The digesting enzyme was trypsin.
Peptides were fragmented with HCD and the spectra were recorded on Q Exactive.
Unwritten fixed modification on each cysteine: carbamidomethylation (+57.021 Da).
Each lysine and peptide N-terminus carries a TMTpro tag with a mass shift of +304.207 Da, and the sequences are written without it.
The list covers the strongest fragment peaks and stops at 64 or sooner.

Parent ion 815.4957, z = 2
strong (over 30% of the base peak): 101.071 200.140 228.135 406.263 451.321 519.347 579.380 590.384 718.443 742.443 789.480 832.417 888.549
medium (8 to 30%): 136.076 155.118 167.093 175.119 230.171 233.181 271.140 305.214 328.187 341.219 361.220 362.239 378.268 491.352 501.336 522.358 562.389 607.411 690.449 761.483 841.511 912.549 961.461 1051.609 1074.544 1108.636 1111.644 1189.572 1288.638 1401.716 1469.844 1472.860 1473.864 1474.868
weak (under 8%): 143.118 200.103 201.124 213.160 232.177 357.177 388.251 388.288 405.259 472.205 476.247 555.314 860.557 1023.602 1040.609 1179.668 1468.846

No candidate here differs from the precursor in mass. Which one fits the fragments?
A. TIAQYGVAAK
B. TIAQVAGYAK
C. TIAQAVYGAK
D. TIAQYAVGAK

Candidate C. Counting the matched b and y ions gives 11 for A, 13 for B, 17 for C and 13 for D.

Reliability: confident
Fragment matches: 451.321 (y1), 522.358 (y2), 579.380 (y3), 742.443 (y4), 841.511 (y5), 912.549 (y6), 1040.609 (y7), 1111.644 (y8), 406.263 (b1), 519.347 (b2), 590.384 (b3), 718.443 (b4), 789.480 (b5), 888.549 (b6), 1051.609 (b7), 1108.636 (b8), 1179.668 (b9), 501.336 (b2-H2O), 378.268 (a1), 491.352 (a2), 562.389 (a3), 690.449 (a4), 761.483 (a5), 860.557 (a6), 200.103 (internal AQ), 271.140 (internal AQA), 101.071 (immonium Q), 136.076 (immonium Y), 305.214 (whole tag)